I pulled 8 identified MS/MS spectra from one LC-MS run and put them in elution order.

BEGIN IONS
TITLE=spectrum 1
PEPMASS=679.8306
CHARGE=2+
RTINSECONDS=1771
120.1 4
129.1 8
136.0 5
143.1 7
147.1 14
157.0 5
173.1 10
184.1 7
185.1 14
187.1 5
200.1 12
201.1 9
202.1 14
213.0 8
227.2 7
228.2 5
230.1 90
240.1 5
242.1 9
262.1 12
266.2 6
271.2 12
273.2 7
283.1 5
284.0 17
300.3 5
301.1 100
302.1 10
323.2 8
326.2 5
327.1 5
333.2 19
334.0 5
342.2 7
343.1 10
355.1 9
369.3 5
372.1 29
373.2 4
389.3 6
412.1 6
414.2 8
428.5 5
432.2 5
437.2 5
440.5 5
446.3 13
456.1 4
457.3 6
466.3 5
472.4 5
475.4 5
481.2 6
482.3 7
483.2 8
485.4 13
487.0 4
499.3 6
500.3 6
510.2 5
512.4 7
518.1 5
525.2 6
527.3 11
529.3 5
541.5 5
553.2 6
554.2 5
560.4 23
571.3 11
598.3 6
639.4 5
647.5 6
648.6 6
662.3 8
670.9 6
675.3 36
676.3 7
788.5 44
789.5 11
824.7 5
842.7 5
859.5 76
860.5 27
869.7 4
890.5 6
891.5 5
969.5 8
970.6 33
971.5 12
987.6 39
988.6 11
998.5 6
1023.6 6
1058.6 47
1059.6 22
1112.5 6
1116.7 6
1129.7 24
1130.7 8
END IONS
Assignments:
147.1 y1 +K
262.1 y2 +D
333.2 y3 +A
446.3 y4 +L
560.4 y5 +N
675.3 y6 +D
788.5 y7 +I
859.5 y8 +A
987.6 y9 +Q
1058.6 y10 +A
1129.7 y11 +A
230.1 b2 +ND
301.1 b3 +A
372.1 b4 +A
500.3 b5 +Q
571.3 b6 +A
129.1 y1-H2O
969.5 y9-H2O
485.4 y9-H2O^2
213.0 b2-NH3
283.1 b3-H2O
284.0 b3-NH3
355.1 b4-NH3
482.3 b5-H2O
483.2 b5-NH3
553.2 b6-H2O
202.1 a2
273.2 a3
998.5 a10
373.2 b4 iso1
676.3 y6 iso1
789.5 y7 iso1
860.5 y8 iso1
988.6 y9 iso1
1059.6 y10 iso1
1130.7 y11 iso1
Plausible peptides:
1. NDAAQAIDNLADK: very high, 99%
Mods: none; Formula: C55H91N17O23; Organism: Ruminiclostridium cellulolyticum; Neutral mass: 1357.647 Da; Order not fixed by the main ion series: N1-D2

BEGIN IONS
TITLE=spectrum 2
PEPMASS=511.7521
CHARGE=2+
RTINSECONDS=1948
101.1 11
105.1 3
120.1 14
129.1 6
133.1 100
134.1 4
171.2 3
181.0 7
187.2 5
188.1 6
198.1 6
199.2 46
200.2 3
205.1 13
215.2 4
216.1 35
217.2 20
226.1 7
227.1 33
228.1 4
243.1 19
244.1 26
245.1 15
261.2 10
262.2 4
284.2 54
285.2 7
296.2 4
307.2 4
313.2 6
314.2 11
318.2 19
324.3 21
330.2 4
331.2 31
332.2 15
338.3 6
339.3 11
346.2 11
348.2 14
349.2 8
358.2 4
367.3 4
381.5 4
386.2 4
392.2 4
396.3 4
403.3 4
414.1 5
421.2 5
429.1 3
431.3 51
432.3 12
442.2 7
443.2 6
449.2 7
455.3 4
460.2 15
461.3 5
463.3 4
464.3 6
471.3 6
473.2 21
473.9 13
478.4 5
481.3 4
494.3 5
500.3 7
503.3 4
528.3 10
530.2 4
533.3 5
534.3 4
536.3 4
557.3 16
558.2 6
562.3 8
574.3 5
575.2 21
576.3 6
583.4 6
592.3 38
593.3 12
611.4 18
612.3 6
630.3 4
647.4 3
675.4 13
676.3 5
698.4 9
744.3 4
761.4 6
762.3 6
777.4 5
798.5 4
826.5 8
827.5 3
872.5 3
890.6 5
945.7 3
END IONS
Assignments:
133.1 y1 +N
261.2 y2 +Q
348.2 y3 +S
592.3 y5 +PF
227.1 b2 +LL
284.2 b3 +G
431.3 b4 +M[+15.9949]
528.3 b5 +P
675.4 b6 +F
890.6 b8 +SQ
243.1 y2-H2O
244.1 y2-NH3
330.2 y3-H2O
331.2 y3-NH3
574.3 y5-H2O
575.2 y5-NH3
744.3 b7-H2O
872.5 b8-H2O
199.2 a2
403.3 a4
120.1 F immonium
432.3 b4 iso1
576.3 y5-NH3 iso1
593.3 y5 iso1
676.3 b6 iso1
Plausible peptides:
1. LLGM[+15.9949]PFSQN: very high, 99%
Mods: oxidation on M4; Formula: C45H71N11O14S; Organism: Ruminiclostridium cellulolyticum; Neutral mass: 1021.490 Da; Order not fixed by the main ion series: none

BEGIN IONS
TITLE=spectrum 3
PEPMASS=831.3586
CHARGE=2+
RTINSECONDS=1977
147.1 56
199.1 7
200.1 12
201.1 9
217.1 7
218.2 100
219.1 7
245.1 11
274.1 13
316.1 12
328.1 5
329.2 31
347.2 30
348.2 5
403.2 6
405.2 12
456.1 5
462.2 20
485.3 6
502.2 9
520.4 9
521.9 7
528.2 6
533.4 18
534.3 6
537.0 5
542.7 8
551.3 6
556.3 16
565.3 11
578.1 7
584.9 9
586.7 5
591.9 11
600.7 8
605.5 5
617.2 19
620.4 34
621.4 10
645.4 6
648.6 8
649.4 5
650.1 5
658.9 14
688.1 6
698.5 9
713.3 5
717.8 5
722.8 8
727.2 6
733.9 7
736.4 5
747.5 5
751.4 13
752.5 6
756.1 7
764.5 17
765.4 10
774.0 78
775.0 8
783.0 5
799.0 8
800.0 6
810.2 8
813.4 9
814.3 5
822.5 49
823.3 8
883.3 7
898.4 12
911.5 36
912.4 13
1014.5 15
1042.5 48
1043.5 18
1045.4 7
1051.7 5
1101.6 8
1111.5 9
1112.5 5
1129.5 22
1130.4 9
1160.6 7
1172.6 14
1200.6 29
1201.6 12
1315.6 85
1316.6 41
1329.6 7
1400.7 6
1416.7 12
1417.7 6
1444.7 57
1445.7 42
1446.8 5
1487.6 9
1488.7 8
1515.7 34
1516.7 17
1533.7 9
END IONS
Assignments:
147.1 y1 +K
218.2 y2 +A
347.2 y3 +E
462.2 y4 +D
533.4 y5 +A
620.4 y6 +S
751.4 y7 +M
898.4 y8 +F
1045.4 y9 +F
1160.6 y10 +D
1445.7 y12 +ER
774.0 y13^2 +T
217.1 b2 +DT
502.2 b4 +ER
617.2 b5 +D
764.5 b6 +F
911.5 b7 +F
1042.5 b8 +M
1129.5 b9 +S
565.3 b9^2
1200.6 b10 +A
1315.6 b11 +D
1444.7 b12 +E
1515.7 b13 +A
199.1 b2-H2O
328.1 b3-H2O
485.3 b4-NH3
747.5 b6-NH3
1111.5 b9-H2O
736.4 a6
1014.5 a8
1101.6 a9
1172.6 a10
1487.6 a13
200.1 y2-H2O or b2-NH3
822.5 precursor-H2O^2
534.3 y5 iso1
621.4 y6 iso1
752.5 y7 iso1
765.4 b6 iso1
912.4 b7 iso1
1043.5 b8 iso1
1130.4 b9 iso1
1201.6 b10 iso1
1446.8 y12 iso1
1516.7 b13 iso1
Plausible peptides:
1. DTERDFFMSADEAK: very high, 99%
Mods: none; Formula: C70H104N18O27S; Organism: Ruminiclostridium cellulolyticum; Neutral mass: 1660.703 Da; Order not fixed by the main ion series: E3-R4

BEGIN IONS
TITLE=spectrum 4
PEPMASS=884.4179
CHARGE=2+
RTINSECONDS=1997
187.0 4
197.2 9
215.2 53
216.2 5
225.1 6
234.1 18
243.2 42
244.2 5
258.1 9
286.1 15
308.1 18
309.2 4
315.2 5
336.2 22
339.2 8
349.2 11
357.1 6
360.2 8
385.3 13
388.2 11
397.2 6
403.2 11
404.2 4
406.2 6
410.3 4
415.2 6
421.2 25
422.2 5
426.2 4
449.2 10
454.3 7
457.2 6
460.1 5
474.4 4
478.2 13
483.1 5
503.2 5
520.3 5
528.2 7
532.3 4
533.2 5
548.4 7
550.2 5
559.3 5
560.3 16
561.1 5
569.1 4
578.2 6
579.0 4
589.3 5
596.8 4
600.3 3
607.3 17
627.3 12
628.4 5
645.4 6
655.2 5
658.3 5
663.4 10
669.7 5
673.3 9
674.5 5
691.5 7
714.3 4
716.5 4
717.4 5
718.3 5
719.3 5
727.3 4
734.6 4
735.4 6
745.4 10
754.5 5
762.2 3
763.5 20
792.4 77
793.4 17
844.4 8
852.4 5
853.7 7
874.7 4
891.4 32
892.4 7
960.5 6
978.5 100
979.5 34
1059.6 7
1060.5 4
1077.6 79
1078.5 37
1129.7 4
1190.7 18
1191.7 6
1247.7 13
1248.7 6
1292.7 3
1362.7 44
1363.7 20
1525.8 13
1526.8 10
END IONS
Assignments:
234.1 y2 +SK
349.2 y3 +D
478.2 y4 +E
607.3 y5 +E
735.4 y6 +Q
792.4 y7 +G
891.4 y8 +V
978.5 y9 +S
1077.6 y10 +V
1190.7 y11 +I
1247.7 y12 +G
1362.7 y13 +D
1525.8 y14 +Y
763.5 y14^2
243.2 b2 +EL
406.2 b3 +Y
578.2 b5 +DG
691.5 b6 +I
589.3 y5-H2O
717.4 y6-H2O
960.5 y9-H2O
1059.6 y10-H2O
225.1 b2-H2O
388.2 b3-H2O
503.2 b4-H2O
560.3 b5-H2O
673.3 b6-H2O
215.2 a2
663.4 a6
561.1 b5-H2O iso1
793.4 y7 iso1
892.4 y8 iso1
979.5 y9 iso1
1078.5 y10 iso1
1191.7 y11 iso1
1248.7 y12 iso1
1363.7 y13 iso1
1526.8 y14 iso1
Plausible peptides:
1. ELYDGIVSVGQEEDSK: very high, 99%
Mods: none; Formula: C75H118N18O31; Organism: Ruminiclostridium cellulolyticum; Neutral mass: 1766.821 Da; Order not fixed by the main ion series: E1-L2, S15-K16

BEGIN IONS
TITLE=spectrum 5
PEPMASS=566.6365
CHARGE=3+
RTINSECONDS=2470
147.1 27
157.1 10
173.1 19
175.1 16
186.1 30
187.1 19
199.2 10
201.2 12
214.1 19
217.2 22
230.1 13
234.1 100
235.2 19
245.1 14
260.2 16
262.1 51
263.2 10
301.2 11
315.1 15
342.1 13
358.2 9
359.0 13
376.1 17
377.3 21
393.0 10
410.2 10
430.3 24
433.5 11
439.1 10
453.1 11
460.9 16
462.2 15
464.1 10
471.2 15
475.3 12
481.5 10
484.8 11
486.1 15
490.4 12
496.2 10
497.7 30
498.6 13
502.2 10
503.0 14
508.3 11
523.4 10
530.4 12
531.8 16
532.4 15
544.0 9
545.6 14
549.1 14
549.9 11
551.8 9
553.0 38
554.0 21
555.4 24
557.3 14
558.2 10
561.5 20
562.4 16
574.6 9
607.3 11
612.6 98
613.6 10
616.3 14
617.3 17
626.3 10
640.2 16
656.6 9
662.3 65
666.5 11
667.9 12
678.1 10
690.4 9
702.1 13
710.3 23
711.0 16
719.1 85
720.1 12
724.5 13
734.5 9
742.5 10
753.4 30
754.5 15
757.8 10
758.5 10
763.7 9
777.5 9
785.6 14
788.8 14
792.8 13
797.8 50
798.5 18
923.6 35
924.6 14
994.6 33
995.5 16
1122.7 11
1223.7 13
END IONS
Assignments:
147.1 y1 +K
260.2 y2 +L
430.3 y4 +GL
616.3 y6 +AD
753.4 y7 +H
923.6 y9 +GI
462.2 y9^2
994.6 y10 +A
497.7 y10^2
1122.7 y11 +Q
1223.7 y12 +T
612.6 y12^2
662.3 y13^2 +V
719.1 y14^2 +N
262.1 b2 +NF
376.1 b3 +N
475.3 b4 +V
553.0 y11-H2O^2
245.1 b2-NH3
234.1 a2
754.5 y7 iso1
924.6 y9 iso1
995.5 y10 iso1
Plausible peptides:
1. NFNVTQAGIHADGLLK: very high, 99%
Mods: none; Formula: C75H120N22O23; Organism: Ruminiclostridium cellulolyticum; Neutral mass: 1696.888 Da; Order not fixed by the main ion series: N1-F2, G8-I9, A11-D12, G13-L14

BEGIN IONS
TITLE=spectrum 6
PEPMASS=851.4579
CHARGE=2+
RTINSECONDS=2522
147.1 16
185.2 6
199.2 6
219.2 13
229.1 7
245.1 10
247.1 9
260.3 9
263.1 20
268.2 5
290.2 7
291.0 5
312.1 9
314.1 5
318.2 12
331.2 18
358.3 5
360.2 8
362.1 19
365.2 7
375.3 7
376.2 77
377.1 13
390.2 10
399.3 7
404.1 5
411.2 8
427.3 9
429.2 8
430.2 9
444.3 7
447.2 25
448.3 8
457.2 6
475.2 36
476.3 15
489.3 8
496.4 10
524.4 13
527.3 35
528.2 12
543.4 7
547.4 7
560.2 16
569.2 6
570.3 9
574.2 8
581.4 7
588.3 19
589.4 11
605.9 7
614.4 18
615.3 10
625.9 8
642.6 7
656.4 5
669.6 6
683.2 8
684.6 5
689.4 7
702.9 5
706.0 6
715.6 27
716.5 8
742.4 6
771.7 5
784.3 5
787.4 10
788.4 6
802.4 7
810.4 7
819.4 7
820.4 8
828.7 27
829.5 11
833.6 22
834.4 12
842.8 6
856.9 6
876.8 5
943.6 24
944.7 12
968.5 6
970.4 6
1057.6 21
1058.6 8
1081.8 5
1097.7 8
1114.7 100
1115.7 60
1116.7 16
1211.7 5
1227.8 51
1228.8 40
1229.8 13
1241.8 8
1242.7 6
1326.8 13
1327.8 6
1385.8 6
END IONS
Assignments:
147.1 y1 +K
260.3 y2 +I
331.2 y3 +A
527.3 y5 +PV
614.4 y6 +S
715.6 y7 +T
828.7 y8 +I
943.6 y9 +D
1057.6 y10 +N
1114.7 y11 +G
1227.8 y12 +L
1326.8 y13 +V
229.1 b2 +LD
376.2 b3 +M[+15.9949]
475.2 b4 +V
588.3 b5 +L
1097.7 y11-NH3
358.3 b3-H2O
457.2 b4-H2O
570.3 b5-H2O
742.4 b7-NH3
970.4 b9-NH3
447.2 a4
560.2 a5
377.1 b3 iso1
476.3 b4 iso1
528.2 y5 iso1
716.5 y7 iso1
829.5 y8 iso1
944.7 y9 iso1
1058.6 y10 iso1
1115.7 y11 iso1
1228.8 y12 iso1
1327.8 y13 iso1
Plausible peptides:
1. LDM[+15.9949]VLGNDITSPVAIK: very high, 99%
Mods: oxidation on M3; Formula: C74H128N18O25S; Organism: Ruminiclostridium cellulolyticum; Neutral mass: 1700.901 Da; Order not fixed by the main ion series: L1-D2, P12-V13

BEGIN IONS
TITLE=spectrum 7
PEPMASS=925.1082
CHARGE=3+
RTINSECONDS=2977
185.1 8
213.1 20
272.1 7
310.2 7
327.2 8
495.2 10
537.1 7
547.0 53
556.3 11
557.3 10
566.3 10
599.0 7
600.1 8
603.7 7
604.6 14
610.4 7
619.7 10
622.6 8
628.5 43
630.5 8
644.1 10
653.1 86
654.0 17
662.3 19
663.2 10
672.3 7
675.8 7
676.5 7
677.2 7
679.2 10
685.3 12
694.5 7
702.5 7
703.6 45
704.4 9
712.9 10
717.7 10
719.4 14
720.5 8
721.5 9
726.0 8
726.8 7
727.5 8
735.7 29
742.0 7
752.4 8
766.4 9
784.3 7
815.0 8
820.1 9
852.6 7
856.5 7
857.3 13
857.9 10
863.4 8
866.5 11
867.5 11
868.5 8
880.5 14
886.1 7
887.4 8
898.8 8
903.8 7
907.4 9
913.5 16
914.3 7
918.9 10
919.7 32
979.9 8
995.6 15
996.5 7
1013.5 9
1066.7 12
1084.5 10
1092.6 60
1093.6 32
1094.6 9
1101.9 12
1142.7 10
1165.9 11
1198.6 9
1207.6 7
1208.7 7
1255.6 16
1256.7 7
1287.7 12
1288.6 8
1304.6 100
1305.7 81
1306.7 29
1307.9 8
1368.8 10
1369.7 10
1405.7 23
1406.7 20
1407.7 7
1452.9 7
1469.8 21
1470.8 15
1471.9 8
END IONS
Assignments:
310.2 y2 +YK
495.2 y4 +NA
566.3 y5 +A
766.4 y7 +SL
880.5 y8 +N
1092.6 y10 +PD
547.0 y10^2
1207.6 y11 +D
1304.6 y12 +P
653.1 y12^2
1405.7 y13 +T
703.6 y13^2
556.3 b5
719.4 b6 +Y
866.5 b7 +F
1013.5 b8 +M[+15.9949]
1084.5 b9 +A
1198.6 b10 +N
1255.6 b11 +G
628.5 b11^2
1368.8 b12 +L
1469.8 b13 +T
735.7 b13^2
1287.7 y12-NH3
694.5 y13-H2O^2
702.5 b6-NH3
995.6 y9 or b18-H2O^2
720.5 b6 iso1
1093.6 y10 iso1
1256.7 b11 iso1
1288.6 y12-NH3 iso1
1305.7 y12 iso1
1369.7 b12 iso1
1406.7 y13 iso1
1470.8 b13 iso1
Plausible peptides:
1. KQLDAYFM[+15.9949]ANGLTPDPDNSLANAYK: very high, 99%
Mods: oxidation on M8; Formula: C122H185N31O41S; Organism: Ruminiclostridium cellulolyticum; Neutral mass: 2772.303 Da; Order not fixed by the main ion series: K1-A5, P16-D17, S19-L20, N22-A23, Y24-K25

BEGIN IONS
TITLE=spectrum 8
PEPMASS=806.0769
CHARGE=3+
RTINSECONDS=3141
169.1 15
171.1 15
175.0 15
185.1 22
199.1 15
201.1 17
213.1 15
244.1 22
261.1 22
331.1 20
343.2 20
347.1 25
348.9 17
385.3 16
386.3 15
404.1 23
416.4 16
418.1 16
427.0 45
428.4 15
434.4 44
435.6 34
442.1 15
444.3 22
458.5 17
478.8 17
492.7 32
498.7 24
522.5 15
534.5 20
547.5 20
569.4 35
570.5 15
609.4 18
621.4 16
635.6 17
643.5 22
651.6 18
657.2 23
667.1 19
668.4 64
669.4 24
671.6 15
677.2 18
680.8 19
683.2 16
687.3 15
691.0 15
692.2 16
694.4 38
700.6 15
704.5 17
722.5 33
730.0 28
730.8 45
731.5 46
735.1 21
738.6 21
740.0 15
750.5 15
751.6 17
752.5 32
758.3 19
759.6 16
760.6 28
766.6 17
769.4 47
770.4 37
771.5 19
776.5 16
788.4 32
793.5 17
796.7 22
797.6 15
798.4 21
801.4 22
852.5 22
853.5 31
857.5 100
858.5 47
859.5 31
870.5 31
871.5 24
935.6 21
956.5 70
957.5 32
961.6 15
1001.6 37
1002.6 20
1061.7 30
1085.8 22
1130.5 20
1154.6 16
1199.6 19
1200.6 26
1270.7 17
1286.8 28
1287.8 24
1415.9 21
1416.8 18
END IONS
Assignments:
347.1 y3 +TVK
434.4 y4 +S
547.5 y5 +I
694.4 y6 +F
857.5 y7 +Y
956.5 y8 +V
478.8 y8^2
1199.6 y10 +NE
569.4 b5
668.4 b6 +V
769.4 b7 +T
385.3 b7^2
870.5 b8 +T
1001.6 b9 +M
1130.5 b10 +E
609.4 b11^2 +S
730.8 b13^2 +NE
935.6 b16^2 +VYF
852.5 b8-H2O
570.5 b5 iso1
669.4 b6 iso1
858.5 y7 iso1
957.5 y8 iso1
1002.6 b9 iso1
Plausible peptides:
1. NRLNAVTTMESNEVYFISTVK: very high, 99%
Mods: none; Formula: C105H170N28O35S; Organism: Ruminiclostridium cellulolyticum; Neutral mass: 2415.209 Da; Order not fixed by the main ion series: N1-A5, N12-E13, T19-K21

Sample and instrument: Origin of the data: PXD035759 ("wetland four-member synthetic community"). Recorded for this sample: organism: Ruminiclostridium cellulolyticum + Desulfovibrio vulgaris + Methanospirillum hungatei + Methanosaeta concilii; strain: H10 + Hildenborough + JF-1 + GP6; material: cells (quad-culture cell pellet); medium: modified VM medium with 10 g/L cellulose. The digesting enzyme was trypsin. Fragmentation: HCD; instrument: LTQ Orbitrap Elite. Low-resolution MS/MS; allow 0.5 m/z on fragment masses.